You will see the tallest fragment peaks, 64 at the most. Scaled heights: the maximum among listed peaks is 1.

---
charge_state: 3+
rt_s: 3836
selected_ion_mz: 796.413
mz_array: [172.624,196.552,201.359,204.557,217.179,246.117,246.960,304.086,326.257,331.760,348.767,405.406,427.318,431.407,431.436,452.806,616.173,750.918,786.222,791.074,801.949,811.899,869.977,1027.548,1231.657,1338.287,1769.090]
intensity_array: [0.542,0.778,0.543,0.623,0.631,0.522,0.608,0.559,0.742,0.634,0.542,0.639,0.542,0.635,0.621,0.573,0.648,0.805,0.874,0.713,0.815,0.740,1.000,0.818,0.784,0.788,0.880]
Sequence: AFDSDIHTLRPHPGQIEVAQR (confidence 0.60) / another sequence or form (confidence 0.40)
Precursor neutral mass: 2386.217 Da
Marked peaks:
y(13)^2	750.92
y(15)^2	869.98
y(18)^2	1027.55
y(11)	1231.66

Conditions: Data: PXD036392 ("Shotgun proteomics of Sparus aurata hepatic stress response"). The sample is from Sparus aurata. Sample conditions: material: liver; trial: overcrowding; time: 54 days. The proteins had been digested by trypsin. Spectra were acquired on Q Exactive.